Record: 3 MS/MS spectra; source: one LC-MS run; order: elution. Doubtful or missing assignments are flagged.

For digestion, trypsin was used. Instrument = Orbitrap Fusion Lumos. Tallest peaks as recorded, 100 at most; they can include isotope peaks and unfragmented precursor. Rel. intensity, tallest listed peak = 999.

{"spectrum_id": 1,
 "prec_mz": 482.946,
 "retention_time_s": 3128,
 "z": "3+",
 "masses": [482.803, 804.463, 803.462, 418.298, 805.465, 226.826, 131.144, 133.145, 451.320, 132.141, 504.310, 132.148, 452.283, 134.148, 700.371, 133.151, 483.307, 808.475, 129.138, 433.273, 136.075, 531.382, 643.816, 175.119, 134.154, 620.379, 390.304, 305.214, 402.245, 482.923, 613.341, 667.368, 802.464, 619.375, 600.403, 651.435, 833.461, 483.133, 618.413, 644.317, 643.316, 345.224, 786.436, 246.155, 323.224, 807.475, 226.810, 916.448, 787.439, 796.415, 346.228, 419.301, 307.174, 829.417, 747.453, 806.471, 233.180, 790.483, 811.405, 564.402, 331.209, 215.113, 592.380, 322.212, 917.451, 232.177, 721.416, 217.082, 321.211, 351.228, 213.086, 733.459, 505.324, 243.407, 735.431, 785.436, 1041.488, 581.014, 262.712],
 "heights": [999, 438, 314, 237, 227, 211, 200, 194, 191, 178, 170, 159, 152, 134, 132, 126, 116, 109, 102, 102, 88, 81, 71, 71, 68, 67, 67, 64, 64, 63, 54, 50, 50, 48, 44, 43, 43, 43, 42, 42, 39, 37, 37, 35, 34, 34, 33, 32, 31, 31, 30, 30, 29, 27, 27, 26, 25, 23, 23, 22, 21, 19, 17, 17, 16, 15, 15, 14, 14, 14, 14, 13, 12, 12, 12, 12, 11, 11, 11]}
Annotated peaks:
ion	m/z
reporter	129.138
reporter	131.144
reporter	132.141
reporter	132.148
reporter	133.145
reporter	133.151
reporter	134.148
reporter	134.154
y1+	175.119
tag ion	305.214
y7++	307.174
y3+	331.209
a1+	390.304
y4+	402.245
b1+	418.298
b1+ M+1	419.301
b2+	531.382
b3-H2O+	600.403
y7+	613.341
b3+	618.413
y8+	700.371
b4+	747.453
y9-H2O+	811.405
y9+	829.417
y10+	916.448
y10+ M+1	917.451
Best hit: [TMTpro]-IISESGT[Dehydrated]AAGVR, 80%

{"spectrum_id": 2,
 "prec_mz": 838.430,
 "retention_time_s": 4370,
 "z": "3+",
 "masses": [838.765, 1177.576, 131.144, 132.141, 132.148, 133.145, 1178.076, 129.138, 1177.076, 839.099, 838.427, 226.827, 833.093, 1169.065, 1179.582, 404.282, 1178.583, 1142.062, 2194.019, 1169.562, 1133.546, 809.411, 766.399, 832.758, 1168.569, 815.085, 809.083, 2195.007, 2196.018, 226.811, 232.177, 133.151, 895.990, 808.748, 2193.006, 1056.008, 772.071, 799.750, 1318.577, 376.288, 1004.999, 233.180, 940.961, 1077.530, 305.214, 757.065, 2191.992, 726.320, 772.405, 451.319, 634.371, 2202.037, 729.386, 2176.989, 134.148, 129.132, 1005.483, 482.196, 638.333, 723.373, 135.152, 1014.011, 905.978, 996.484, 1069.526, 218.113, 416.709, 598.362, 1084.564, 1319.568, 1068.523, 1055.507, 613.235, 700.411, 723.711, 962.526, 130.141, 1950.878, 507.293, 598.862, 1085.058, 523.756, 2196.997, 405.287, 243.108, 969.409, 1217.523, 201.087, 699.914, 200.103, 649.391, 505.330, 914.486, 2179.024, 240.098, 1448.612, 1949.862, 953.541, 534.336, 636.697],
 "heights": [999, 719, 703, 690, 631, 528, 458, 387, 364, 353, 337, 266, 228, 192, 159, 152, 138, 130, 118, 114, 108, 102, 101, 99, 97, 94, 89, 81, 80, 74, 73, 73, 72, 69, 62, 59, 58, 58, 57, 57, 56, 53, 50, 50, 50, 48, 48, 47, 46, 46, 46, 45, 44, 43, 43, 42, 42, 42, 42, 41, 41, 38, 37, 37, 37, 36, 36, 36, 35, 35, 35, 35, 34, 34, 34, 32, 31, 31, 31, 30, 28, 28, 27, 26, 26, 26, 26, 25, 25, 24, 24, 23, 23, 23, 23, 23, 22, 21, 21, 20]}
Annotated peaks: nothing assigned
Best hit: no reliable match

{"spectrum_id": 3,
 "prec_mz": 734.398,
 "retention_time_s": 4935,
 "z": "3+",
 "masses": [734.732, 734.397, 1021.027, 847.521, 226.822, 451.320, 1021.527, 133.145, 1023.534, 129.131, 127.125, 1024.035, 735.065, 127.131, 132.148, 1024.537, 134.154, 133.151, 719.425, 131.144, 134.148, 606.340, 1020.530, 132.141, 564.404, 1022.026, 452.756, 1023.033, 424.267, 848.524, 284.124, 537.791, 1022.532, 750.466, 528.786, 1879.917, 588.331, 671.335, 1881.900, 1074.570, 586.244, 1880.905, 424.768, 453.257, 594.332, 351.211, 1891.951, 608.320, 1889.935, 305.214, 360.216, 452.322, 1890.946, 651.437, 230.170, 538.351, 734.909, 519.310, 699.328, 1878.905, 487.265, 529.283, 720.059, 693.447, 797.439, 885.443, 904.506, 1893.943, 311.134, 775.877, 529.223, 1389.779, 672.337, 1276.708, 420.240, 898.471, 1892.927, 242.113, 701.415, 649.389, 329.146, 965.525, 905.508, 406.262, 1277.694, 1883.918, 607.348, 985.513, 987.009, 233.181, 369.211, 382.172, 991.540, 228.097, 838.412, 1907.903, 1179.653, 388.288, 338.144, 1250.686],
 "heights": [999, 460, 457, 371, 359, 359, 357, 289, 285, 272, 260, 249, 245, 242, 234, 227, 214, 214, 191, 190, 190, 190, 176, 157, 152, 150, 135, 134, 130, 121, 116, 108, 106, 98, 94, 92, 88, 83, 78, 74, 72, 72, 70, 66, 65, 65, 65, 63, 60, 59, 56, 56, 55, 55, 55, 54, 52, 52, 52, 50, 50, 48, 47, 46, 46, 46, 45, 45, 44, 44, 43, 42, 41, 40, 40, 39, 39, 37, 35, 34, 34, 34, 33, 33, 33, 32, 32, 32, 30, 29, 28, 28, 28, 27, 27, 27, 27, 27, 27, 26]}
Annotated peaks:
ion	m/z
reporter	127.125
reporter	127.131
reporter	129.131
reporter	131.144
reporter	132.141
reporter	132.148
reporter	133.145
reporter	133.151
reporter	134.148
reporter	134.154
tag ion	305.214
b1+	406.262
y1+	451.320
y1+ M+1	452.322
y2+	538.351
b3+	608.320
y3+	651.437
prec+++	734.397
prec+++ M+1	734.732
prec+++ M+2	735.065
y11++	797.439
b5+	838.412
y13++	898.471
y5+	965.525
y7+	1179.653
y8+	1250.686
Best hit: [TMTpro]-TSDETIATIYELSK[TMTpro] plus a sodium ion in place of a proton (+21.982 Da), site not determined, 40%